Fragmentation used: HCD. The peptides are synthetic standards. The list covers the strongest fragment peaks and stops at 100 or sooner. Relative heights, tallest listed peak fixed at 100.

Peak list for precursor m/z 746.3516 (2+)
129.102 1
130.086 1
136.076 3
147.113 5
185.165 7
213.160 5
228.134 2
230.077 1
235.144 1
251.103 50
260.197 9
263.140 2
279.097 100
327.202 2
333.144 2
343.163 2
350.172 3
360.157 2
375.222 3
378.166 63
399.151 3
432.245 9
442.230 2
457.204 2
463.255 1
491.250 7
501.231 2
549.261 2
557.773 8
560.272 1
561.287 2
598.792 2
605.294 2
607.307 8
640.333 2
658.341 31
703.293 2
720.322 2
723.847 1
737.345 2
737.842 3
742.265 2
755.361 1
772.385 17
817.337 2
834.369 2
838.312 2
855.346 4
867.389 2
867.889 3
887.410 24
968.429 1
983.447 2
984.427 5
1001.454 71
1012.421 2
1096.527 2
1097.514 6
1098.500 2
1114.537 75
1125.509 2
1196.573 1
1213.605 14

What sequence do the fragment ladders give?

The 2+ precursor at m/z 746.3516 corresponds to a neutral mass of 1490.689 Da.

y ions read from the C-terminal end; the starting point is water plus a proton (19.018):
y1 147.113: +128.095 = K
y2 260.197: +113.084 = L/I
y3 375.222: +115.025 = D
y4 432.245: +57.023 = G
y5 561.287: +129.042 = E
y6 658.341: +97.054 = P
y7 772.385: +114.044 = N
y8 887.410: +115.025 = D
y9 1001.454: +114.044 = N
y10 1114.537: +113.083 = L/I
y11 1213.605: +99.068 = V
Last y ion to MH+: 278.09 = a gap that may be D + Y, or F + M, or M + M(+15.99) (this step gives no order)

b ladder, read from the N-terminal end, beginning with a proton (1.007):
b2 279.097: +278.090 = a gap that may be D + Y, or F + M, or M + M(+15.99) (this step gives no order)
b3 378.166: +99.069 = V
b4 491.250: +113.084 = L/I
b5 605.294: +114.044 = N
b6 720.322: +115.028 = D
b7 834.369: +114.047 = N

Putting the steps together: [gap 278.090]VLNDNPEGDLK. This is not a full sequence. Leu and Ile weigh the same, so both are written L.

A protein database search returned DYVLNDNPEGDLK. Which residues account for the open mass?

The gap of 278.090 is DY, calculated 278.090.
Peptide mass: 1490.689 Da (calculated).

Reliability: 0.99
Peak labels: 129.102 [y1-H2O+], 130.086 [y1-NH3+], 136.076 [imm. Y], 147.113 [y1+], 185.165 [VL-CO internal], 213.160 [VL internal], 228.134 [LN internal], 230.077 [ND internal], 235.144 [YV-CO internal], 251.103 [a2+], 260.197 [y2+], 263.140 [YV internal], 279.097 [b2+], 327.202 [VLN internal], 343.163 [LND internal], 350.172 [a3+], 360.157 [b3-H2O+], 375.222 [y3+], 378.166 [b3+], 399.151 [PEGD internal], 432.245 [y4+], 442.230 [VLND internal], 457.204 [LNDN internal], 463.255 [a4+], 491.250 [b4+], 501.231 [y9++], 549.261 [y10-NH3++], 557.773 [y10++], 561.287 [y5+], 598.792 [y11-NH3++], 605.294 [b5+], 607.307 [y11++], 640.333 [y6-H2O+], 658.341 [y6+], 703.293 [b6-NH3+], 720.322 [b6+], 737.345 [precursor-H2O++], 737.842 [precursor-NH3++], 755.361 [y7-NH3+], 772.385 [y7+], 817.337 [b7-NH3+], 834.369 [b7+], 887.410 [y8+], 983.447 [y9-H2O+], 984.427 [y9-NH3+], 1001.454 [y9+], 1096.527 [y10-H2O+], 1097.514 [y10-NH3+], 1114.537 [y10+], 1196.573 [y11-NH3+], 1213.605 [y11+]